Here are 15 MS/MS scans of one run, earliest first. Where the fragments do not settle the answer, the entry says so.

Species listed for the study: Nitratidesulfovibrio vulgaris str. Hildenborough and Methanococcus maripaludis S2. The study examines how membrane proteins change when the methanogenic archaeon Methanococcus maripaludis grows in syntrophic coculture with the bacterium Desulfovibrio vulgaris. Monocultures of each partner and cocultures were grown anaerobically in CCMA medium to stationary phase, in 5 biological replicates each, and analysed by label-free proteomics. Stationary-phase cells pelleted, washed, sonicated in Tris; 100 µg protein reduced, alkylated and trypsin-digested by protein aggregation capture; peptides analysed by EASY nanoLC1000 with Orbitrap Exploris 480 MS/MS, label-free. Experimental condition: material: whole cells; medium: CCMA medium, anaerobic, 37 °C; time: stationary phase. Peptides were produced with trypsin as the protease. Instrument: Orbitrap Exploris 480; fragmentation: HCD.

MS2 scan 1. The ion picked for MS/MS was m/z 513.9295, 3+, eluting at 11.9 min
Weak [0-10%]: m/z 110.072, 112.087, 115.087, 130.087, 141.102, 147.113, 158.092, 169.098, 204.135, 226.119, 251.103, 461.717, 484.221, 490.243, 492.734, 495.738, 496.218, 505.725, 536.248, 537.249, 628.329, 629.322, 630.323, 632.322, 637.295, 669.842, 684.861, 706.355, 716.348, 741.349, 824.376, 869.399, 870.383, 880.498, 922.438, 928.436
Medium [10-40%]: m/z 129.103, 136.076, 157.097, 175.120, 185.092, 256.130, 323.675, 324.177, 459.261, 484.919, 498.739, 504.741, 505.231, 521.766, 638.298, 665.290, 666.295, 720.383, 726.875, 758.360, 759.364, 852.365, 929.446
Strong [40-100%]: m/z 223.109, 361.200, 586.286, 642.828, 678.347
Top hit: SPALEAYREHNPR - 0.99
Mods: none
Organism: Nitratidesulfovibrio vulgaris
Observed mass: 1538.767 Da
Residues the ladder does not order: A6-P12
Matched peaks: {"678.347": "y(11)++", "642.828": "y(10)++", "586.286": "y(9)++", "484.919": "y(12)+++", "175.120": "y(1)", "157.097": "a(2)", "521.766": "y(8)++", "726.875": "y(12)++", "185.092": "b(2)", "136.076": "imm Y", "256.130": "b(3)", "110.072": "imm H", "112.087": "imm R-NH3", "158.092": "y(1)-NH3"}

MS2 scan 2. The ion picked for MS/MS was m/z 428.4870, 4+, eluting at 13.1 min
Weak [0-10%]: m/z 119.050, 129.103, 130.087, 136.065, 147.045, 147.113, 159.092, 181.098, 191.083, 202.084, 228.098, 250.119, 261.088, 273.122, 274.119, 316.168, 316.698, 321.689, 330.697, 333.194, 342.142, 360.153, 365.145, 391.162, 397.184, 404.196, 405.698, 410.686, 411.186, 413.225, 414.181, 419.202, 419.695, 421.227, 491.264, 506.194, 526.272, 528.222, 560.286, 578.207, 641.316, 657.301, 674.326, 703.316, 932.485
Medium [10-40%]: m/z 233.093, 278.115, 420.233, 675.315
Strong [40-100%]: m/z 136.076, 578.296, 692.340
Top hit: FRDKLPEHEEIVAK - 0.90
Mods: none
Organism: Nitratidesulfovibrio vulgaris
Observed mass: 1709.919 Da
Residues the ladder does not order: F1-D3, K4-L5, P6-E7, H8-E10, I11-A13
Matched peaks: {"147.113": "y(1)", "129.103": "y(1)-H2O", "419.202": "b(3)", "130.087": "y(1)-NH3", "526.272": "y(9)++", "330.697": "b(5)++", "641.316": "b(10)++", "321.689": "b(5)-H2O++", "413.225": "y(7)++"}
Apparently also in the isolation window: YNSASWK/2 at m/z 428.21, with b(2) 278.115, y(2) 333.194, b(3) 365.145, y(4) 491.264, y(5) 578.296, y(6) 692.340

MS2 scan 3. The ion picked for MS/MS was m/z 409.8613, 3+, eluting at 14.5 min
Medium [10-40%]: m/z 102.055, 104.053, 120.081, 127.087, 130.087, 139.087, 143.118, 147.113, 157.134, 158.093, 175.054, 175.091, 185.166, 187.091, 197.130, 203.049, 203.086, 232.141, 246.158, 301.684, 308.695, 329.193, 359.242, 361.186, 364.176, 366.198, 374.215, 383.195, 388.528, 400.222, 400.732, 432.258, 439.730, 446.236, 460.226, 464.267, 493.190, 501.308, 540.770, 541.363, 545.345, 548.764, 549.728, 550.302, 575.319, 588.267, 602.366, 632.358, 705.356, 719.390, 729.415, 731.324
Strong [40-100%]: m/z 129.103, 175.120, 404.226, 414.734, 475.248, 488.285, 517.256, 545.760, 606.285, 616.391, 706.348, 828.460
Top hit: M(ox)MAFVRDEGR - 0.65 or MM(ox)AFVRDEGR - 0.35
The site of the modification is ambiguous.
Organism: Nitratidesulfovibrio vulgaris
Observed mass: 1226.562 Da
Matched peaks, taking the likeliest candidate: {"475.248": "y(8)++", "175.120": "y(1)", "388.528": "prec-CH4SO+++", "439.730": "y(7)++", "540.770": "y(9)++", "104.053": "imm M", "120.081": "imm F", "158.093": "y(1)-NH3", "366.198": "y(6)++", "361.186": "y(3)", "232.141": "y(2)", "102.055": "imm E"}

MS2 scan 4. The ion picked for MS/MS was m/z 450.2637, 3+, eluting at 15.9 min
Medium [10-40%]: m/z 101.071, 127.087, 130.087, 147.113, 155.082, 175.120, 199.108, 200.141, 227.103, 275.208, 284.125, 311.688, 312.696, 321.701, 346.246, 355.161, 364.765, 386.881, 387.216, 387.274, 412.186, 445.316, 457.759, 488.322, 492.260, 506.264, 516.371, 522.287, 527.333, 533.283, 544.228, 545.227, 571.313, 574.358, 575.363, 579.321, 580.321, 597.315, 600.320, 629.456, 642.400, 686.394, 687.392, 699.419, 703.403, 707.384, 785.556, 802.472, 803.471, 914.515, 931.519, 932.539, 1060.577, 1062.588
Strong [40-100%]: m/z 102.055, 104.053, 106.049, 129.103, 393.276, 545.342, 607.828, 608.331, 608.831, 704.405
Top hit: IGAHATVGPGTVIR - 0.90
Mods: none
Organism: Nitratidesulfovibrio vulgaris
Observed mass: 1347.769 Da
Residues the ladder does not order: I1-V7, V12-I13
Matched peaks: {"545.342": "y(5)", "321.701": "y(6)++", "175.120": "y(1)", "642.400": "y(6)", "707.384": "b(8)", "488.322": "y(4)", "699.419": "y(7)", "527.333": "y(5)-H2O", "312.696": "y(6)-H2O++", "387.274": "y(3)", "522.287": "b(12)-H2O++", "533.283": "b(6)-H2O"}
Apparently also in the isolation window: MGPEQVEEVAKK/3 at m/z 448.90, with y(1) 147.113, y(2) 275.208, y(3) 346.246, y(4) 445.316, y(5) 574.358, y(6) 703.403, y(7) 802.472

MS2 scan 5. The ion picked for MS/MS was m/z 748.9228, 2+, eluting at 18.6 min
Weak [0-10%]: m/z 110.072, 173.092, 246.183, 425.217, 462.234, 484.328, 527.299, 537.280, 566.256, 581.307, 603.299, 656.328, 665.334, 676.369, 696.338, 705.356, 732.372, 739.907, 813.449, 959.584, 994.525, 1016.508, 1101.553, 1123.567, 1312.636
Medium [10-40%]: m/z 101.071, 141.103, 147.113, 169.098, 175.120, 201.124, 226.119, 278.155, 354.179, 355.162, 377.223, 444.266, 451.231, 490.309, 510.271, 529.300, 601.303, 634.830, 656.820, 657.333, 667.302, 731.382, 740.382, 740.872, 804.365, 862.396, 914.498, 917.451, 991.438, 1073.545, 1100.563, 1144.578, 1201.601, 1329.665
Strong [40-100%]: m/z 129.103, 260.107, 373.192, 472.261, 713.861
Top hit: TAIDHTELLEKVK - 0.90
Mods: none
Organism: Methanococcus maripaludis
Observed mass: 1495.831 Da
Residues the ladder does not order: T1-A2, I3-H5, T6-L9
Matched peaks: {"129.103": "y(1)-H2O", "147.113": "y(1)", "1123.567": "b(10)", "110.072": "imm H", "246.183": "y(2)", "173.092": "b(2)", "959.584": "y(8)", "994.525": "b(9)"}

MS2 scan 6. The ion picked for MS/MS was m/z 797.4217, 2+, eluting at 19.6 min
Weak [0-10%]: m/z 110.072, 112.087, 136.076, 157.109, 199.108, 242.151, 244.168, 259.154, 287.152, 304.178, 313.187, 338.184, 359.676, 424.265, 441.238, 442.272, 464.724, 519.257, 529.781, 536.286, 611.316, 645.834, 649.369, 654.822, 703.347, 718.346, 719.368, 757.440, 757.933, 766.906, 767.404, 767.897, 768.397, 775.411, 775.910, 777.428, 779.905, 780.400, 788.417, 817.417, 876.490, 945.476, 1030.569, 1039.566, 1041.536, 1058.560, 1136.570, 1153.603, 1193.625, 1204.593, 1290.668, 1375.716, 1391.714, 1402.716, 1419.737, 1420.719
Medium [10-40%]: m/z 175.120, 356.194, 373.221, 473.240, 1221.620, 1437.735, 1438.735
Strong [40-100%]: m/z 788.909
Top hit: RFHNYVQLYPTR - 0.99
Mods: none
Organism: Methanococcus maripaludis
Observed mass: 1592.829 Da
Residues the ladder does not order: P10-T11
Matched peaks: {"788.909": "prec-NH3++", "356.194": "y(3)-NH3", "1221.620": "b(9)", "175.120": "y(1)", "473.240": "b(7)++", "373.221": "y(3)", "1438.735": "y(11) M+1", "1437.735": "y(11)", "788.417": "prec-H2O++", "157.109": "y(1)-H2O", "1058.560": "b(8)", "529.781": "b(8)++", "1153.603": "y(9)", "1290.668": "y(10)", "1193.625": "a(9)", "1039.566": "y(8)", "536.286": "y(4)", "1420.719": "y(11)-NH3", "519.257": "y(4)-NH3", "112.087": "imm R-NH3", "817.417": "b(6)", "1419.737": "b(11)", "945.476": "b(7)", "777.428": "y(6)", "719.368": "y(11)++", "136.076": "imm Y", "110.072": "imm H", "1030.569": "a(8)", "645.834": "y(10)++", "876.490": "y(7)", "287.152": "b(2)-NH3", "649.369": "y(5)", "199.108": "PT internal", "1204.593": "b(9)-NH3", "611.316": "b(9)++", "1136.570": "y(9)-NH3", "242.151": "QL internal", "304.178": "b(2)", "1041.536": "b(8)-NH3", "441.238": "b(3)", "464.724": "b(7)-NH3++", "718.346": "b(5)"}

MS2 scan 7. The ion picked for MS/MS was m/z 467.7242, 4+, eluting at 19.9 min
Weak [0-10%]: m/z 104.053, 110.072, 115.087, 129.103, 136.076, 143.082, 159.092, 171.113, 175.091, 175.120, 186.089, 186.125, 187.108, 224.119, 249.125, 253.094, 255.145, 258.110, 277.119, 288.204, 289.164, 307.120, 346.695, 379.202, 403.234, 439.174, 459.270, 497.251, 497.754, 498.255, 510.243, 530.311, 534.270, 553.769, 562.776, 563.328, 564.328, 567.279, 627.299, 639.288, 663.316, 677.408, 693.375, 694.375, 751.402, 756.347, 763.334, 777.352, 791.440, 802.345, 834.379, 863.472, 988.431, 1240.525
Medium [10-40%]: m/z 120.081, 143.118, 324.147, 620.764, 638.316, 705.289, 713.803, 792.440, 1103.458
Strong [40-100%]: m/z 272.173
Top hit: AVWHDWYEHRTDPR - 0.90
Mods: none
Organism: Nitratidesulfovibrio vulgaris
Observed mass: 1866.868 Da
Residues the ladder does not order: A1-V2, H4-D12
Matched peaks: {"272.173": "y(2)", "143.118": "a(2)", "175.120": "y(1)", "159.092": "imm W", "510.243": "HRTD internal", "110.072": "imm H", "171.113": "b(2)", "136.076": "imm Y", "439.174": "WHD internal", "255.145": "y(2)-NH3", "777.352": "b(6)-H2O", "756.347": "y(11)++"}

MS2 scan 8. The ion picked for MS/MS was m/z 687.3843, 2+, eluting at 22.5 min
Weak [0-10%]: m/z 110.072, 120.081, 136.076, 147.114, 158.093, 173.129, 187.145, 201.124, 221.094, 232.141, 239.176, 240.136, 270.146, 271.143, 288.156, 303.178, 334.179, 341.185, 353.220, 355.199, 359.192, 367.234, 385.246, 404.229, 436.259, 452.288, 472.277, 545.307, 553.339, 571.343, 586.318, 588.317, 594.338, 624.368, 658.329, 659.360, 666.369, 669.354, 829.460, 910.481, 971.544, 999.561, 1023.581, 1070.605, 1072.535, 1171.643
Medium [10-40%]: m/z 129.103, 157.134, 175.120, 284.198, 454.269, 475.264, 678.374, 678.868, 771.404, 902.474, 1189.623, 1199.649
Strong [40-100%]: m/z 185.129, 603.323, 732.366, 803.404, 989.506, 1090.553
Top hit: ALVTSVAEGAATAGR - 0.90
Mods: none
Organism: Nitratidesulfovibrio vulgaris
Observed mass: 1372.754 Da
Residues the ladder does not order: A1-L2, G9-A10
Matched peaks: {"803.404": "y(9)", "1090.553": "y(12)", "989.506": "y(11)", "603.323": "y(7)", "732.366": "y(8)", "185.129": "b(2)", "902.474": "y(10)", "175.120": "y(1)", "678.868": "prec-NH3++", "157.134": "a(2)", "454.269": "b(5)-H2O", "284.198": "b(3)", "678.374": "prec-H2O++", "1189.623": "y(13)", "475.264": "y(5)", "201.124": "VT internal", "553.339": "b(6)-H2O", "385.246": "b(4)", "404.229": "y(4)", "270.146": "VTS-H2O internal", "472.277": "b(5)", "158.093": "y(1)-NH3", "367.234": "b(4)-H2O", "232.141": "y(2)", "359.192": "TSVA internal", "571.343": "b(6)", "288.156": "VTS internal", "303.178": "y(3)", "624.368": "b(7)-H2O", "173.129": "VT-CO internal", "1072.535": "y(12)-H2O"}

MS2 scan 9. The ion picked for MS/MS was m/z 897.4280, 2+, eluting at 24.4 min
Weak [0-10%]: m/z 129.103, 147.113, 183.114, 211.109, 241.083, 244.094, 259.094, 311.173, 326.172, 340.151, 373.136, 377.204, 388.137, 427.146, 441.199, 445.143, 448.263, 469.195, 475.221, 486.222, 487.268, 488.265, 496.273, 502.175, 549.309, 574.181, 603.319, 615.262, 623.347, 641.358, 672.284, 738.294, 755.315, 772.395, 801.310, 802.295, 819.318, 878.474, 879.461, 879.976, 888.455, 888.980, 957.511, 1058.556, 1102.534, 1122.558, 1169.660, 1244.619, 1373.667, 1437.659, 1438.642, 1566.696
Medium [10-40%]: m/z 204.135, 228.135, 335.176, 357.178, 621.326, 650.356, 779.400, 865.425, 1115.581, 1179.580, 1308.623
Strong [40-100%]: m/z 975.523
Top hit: LNEEEGM(ox)PVETTLMGK - 0.99
Mods: oxidation on M7
Organism: Nitratidesulfovibrio vulgaris
Observed mass: 1792.841 Da
Residues the ladder does not order: L1-N2
Matched peaks: {"975.523": "y(9)", "1179.580": "y(11)", "228.135": "b(2)", "779.400": "y(7)", "204.135": "y(2)", "650.356": "y(6)", "335.176": "y(3)", "1115.581": "y(11)-CH4SO", "357.178": "b(3)", "1308.623": "y(12)", "865.425": "prec-CH4SO++", "549.309": "y(5)", "448.263": "y(4)", "244.094": "NE internal", "1244.619": "y(12)-CH4SO", "486.222": "b(4)", "373.136": "NEE internal", "1437.659": "y(13)", "819.318": "b(7)", "1122.558": "y(10)", "129.103": "y(1)-H2O", "340.151": "b(3)-NH3", "211.109": "b(2)-NH3", "259.094": "EE internal", "469.195": "b(4)-NH3", "672.284": "b(6)", "802.295": "b(7)-NH3", "147.113": "y(1)", "1373.667": "y(13)-CH4SO", "388.137": "EEE internal", "801.310": "b(7)-H2O", "241.083": "EE-H2O internal", "1058.556": "y(10)-CH4SO", "957.511": "y(9)-H2O", "615.262": "b(5)", "878.474": "y(8)", "1566.696": "y(14)", "326.172": "PVE internal", "488.265": "y(9)++"}

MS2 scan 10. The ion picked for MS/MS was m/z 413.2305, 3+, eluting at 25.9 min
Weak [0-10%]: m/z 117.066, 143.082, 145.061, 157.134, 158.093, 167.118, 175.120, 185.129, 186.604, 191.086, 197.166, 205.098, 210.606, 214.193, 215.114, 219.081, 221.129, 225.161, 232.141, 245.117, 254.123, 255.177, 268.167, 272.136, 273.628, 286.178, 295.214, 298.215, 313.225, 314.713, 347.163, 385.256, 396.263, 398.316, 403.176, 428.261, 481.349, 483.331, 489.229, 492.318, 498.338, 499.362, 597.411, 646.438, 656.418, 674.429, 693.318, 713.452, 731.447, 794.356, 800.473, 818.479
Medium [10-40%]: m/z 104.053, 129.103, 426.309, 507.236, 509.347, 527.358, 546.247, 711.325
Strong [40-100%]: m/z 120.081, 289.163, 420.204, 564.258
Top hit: KLALTFGSMGGR - 0.99
Mods: none
Organism: Methanococcus maripaludis
Observed mass: 1236.670 Da
Residues the ladder does not order: K1-A3
Matched peaks: {"120.081": "imm F", "564.258": "y(6)", "289.163": "y(3)", "420.204": "y(4)", "507.236": "y(5)", "527.358": "b(5)", "509.347": "b(5)-H2O", "104.053": "imm M", "546.247": "y(6)-H2O", "426.309": "b(4)", "711.325": "y(7)", "693.318": "y(7)-H2O", "175.120": "y(1)", "185.129": "LA internal", "273.628": "y(6)-H2O++", "499.362": "a(5)", "731.447": "b(7)", "272.136": "y(3)-NH3", "158.093": "y(1)-NH3", "818.479": "b(8)", "210.606": "y(4)++", "191.086": "SM-CO internal", "800.473": "b(8)-H2O", "313.225": "b(3)", "232.141": "y(2)", "254.123": "y(5)++", "347.163": "y(7)-H2O++", "674.429": "b(6)", "398.316": "a(4)", "145.061": "GS internal", "286.178": "ALT internal", "403.176": "y(4)-NH3", "117.066": "GS-CO internal", "205.098": "FG internal", "157.134": "LA-CO internal", "489.229": "y(5)-H2O", "255.177": "b(5)-H2O++", "656.418": "b(6)-H2O", "215.114": "y(2)-NH3", "245.117": "y(5)-H2O++", "225.161": "b(2)-NH3", "298.215": "LAL internal", "268.167": "ALT-H2O internal", "219.081": "SM internal", "295.214": "b(3)-H2O", "214.193": "a(2)"}

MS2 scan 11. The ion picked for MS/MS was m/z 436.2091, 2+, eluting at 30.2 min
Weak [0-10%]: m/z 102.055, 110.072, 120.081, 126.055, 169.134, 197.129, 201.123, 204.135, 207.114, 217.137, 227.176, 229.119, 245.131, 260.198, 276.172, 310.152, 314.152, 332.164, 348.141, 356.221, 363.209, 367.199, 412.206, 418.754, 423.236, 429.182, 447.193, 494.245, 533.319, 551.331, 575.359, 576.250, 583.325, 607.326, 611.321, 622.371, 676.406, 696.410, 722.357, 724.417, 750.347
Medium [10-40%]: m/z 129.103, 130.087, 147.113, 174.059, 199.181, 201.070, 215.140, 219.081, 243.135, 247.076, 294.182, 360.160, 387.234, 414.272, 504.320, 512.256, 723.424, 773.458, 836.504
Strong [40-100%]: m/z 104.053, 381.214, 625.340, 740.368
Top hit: MDLMSFK - 0.99
Mods: none
Observed mass: 870.404 Da
Residues the ladder does not order: none
Matched peaks: {"740.368": "y(6)", "104.053": "imm M", "625.340": "y(5)", "381.214": "y(3)", "512.256": "y(4)", "247.076": "b(2)", "147.113": "y(1)", "294.182": "y(2)", "129.103": "y(1)-H2O", "219.081": "a(2)", "360.160": "b(3)", "130.087": "y(1)-NH3", "229.119": "DL internal", "120.081": "imm F", "722.357": "y(6)-H2O", "447.193": "DLMS internal", "201.123": "DL-CO internal", "332.164": "a(3)", "245.131": "LM internal", "217.137": "LM-CO internal", "276.172": "y(2)-H2O", "494.245": "y(4)-H2O", "607.326": "y(5)-H2O"}
Apparently also in the isolation window: ILEILTAHPLGK/3 at m/z 435.61, with y(2) 204.135, b(2) 227.176, b(3) 356.221, y(4) 414.272, y(5) 551.331, y(6) 622.371, y(8) 836.504

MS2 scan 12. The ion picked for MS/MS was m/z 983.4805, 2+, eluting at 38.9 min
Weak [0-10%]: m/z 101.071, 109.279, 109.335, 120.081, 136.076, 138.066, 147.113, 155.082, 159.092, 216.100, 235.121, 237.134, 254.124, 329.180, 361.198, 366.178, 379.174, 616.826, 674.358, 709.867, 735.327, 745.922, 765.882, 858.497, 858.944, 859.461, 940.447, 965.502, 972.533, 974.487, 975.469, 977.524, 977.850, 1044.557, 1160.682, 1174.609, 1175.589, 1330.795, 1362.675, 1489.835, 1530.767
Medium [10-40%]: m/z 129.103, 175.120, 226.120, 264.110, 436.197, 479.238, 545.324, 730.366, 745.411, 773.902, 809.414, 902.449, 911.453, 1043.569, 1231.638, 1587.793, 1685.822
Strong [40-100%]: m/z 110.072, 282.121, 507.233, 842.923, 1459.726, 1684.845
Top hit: SGHPGAPMGMANIAEALWR - 0.99
Mods: none
Organism: Nitratidesulfovibrio vulgaris
Observed mass: 1964.946 Da
Residues the ladder does not order: S1-G2, A16-L17
Matched peaks: {"842.923": "y(16)++", "1459.726": "y(13)", "282.121": "b(3)", "507.233": "b(6)", "1684.845": "y(16)", "110.072": "imm H", "730.366": "y(13)++", "1231.638": "y(11)", "911.453": "y(17)++", "479.238": "a(6)", "264.110": "b(3)-H2O", "1043.569": "y(9)", "745.411": "y(6)", "902.449": "y(17)-H2O++", "1587.793": "y(15)", "545.324": "y(4)", "436.197": "b(5)", "175.120": "y(1)", "226.120": "PGA internal", "972.533": "y(8)", "1530.767": "y(14)", "1362.675": "y(12)", "235.121": "HP internal", "159.092": "imm W", "858.497": "y(7)", "1174.609": "y(10)", "765.882": "y(14)++", "155.082": "PG internal", "254.124": "a(3)", "361.198": "y(2)", "735.327": "b(8)", "379.174": "b(4)", "674.358": "y(5)"}

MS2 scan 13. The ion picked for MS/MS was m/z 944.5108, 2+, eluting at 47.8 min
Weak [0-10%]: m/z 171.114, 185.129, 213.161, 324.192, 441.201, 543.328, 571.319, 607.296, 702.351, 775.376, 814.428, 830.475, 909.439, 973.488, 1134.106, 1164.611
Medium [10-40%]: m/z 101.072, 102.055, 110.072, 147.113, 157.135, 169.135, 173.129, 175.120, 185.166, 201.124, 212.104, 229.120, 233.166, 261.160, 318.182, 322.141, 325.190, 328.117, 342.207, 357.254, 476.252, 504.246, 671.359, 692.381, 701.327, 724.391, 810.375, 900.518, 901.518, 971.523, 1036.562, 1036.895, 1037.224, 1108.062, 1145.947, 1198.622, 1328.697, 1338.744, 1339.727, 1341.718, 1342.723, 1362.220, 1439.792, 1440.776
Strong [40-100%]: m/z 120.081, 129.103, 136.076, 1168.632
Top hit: FLGMTGLPTFVSYDVIK - 0.99
Mods: none
Organism: Nitratidesulfovibrio vulgaris
Observed mass: 1887.007 Da
Residues the ladder does not order: F1-L2, P8-V11, S12-I16
Matched peaks: {"1168.632": "y(10)", "129.103": "y(1)-H2O", "120.081": "imm F", "136.076": "imm Y", "318.182": "b(3)", "233.166": "a(2)", "261.160": "b(2)", "1439.792": "y(13)", "1338.744": "y(12)", "147.113": "y(1)", "724.391": "y(6)", "814.428": "y(15)++", "1164.611": "b(11)", "607.296": "b(6)"}

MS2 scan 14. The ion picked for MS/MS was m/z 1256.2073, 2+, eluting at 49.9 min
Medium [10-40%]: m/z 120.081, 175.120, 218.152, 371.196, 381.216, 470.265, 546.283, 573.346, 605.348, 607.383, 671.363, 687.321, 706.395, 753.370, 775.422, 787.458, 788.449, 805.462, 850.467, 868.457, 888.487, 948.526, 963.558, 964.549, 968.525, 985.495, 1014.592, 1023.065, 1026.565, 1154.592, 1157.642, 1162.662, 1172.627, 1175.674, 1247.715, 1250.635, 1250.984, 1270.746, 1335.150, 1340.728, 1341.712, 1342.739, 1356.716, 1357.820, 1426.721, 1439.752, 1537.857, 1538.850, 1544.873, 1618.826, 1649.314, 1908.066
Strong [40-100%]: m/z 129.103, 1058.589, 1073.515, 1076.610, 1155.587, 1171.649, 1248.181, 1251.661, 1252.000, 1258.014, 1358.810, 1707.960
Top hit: GIPTVHTVYGEPIAILAGDLLYAK - 0.90
Mods: none
Organism: Methanococcus maripaludis
Observed mass: 2510.400 Da
Residues the ladder does not order: G1-H6, G10-E11, P12-I15, A17-D19, A23-K24
Matched peaks: {"129.103": "y(1)-H2O", "1155.587": "b(11) M+1", "1154.592": "b(11)", "805.462": "b(8)", "787.458": "b(8)-H2O", "381.216": "y(3)", "1357.820": "y(13)", "706.395": "b(7)", "605.348": "b(6)", "607.383": "y(5)", "968.525": "b(9)", "850.467": "y(8)", "963.558": "y(9)", "218.152": "y(2)"}

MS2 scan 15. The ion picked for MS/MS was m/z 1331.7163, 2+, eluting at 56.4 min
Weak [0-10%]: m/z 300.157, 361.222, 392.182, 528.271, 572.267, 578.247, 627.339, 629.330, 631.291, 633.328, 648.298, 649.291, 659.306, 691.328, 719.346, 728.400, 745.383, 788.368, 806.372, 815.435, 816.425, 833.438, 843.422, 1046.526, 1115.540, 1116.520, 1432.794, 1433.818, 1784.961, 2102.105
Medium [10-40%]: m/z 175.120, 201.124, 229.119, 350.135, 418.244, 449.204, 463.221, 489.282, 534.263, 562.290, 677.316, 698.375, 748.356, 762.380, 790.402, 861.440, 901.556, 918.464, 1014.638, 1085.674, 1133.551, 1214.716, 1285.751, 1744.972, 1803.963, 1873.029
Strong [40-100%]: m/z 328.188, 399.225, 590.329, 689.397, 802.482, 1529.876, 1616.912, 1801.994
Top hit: DIVAYDLAGQSPFAEALVIVTAGSVR - 0.99
Mods: none
Organism: Nitratidesulfovibrio vulgaris
Observed mass: 2661.418 Da
Residues the ladder does not order: D1-I2, P12-F13, S24-V25
Matched peaks: {"1529.876": "y(15)", "802.482": "y(8)", "590.329": "y(6)", "1616.912": "y(16)", "689.397": "y(7)", "399.225": "b(4)", "328.188": "b(3)", "1801.994": "y(18)", "677.316": "b(6)", "861.440": "b(8)", "790.402": "b(7)", "418.244": "y(4)", "901.556": "y(9)", "1085.674": "y(11)", "229.119": "b(2)", "562.290": "b(5)", "449.204": "VAYD internal", "1133.551": "b(11)", "1214.716": "y(12)", "489.282": "y(5)", "1873.029": "y(19)", "1014.638": "y(10)", "463.221": "AYDL internal", "350.135": "AYD internal", "1285.751": "y(13)", "201.124": "a(2)", "1744.972": "y(17)", "175.120": "y(1)", "918.464": "b(9)", "659.306": "b(6)-H2O", "1046.526": "b(10)", "843.422": "b(8)-H2O", "300.157": "DLA internal", "1115.540": "b(11)-H2O", "361.222": "y(3)", "392.182": "YDL internal", "1116.520": "b(11)-NH3", "1784.961": "y(18)-NH3", "629.330": "PFAEAL internal"}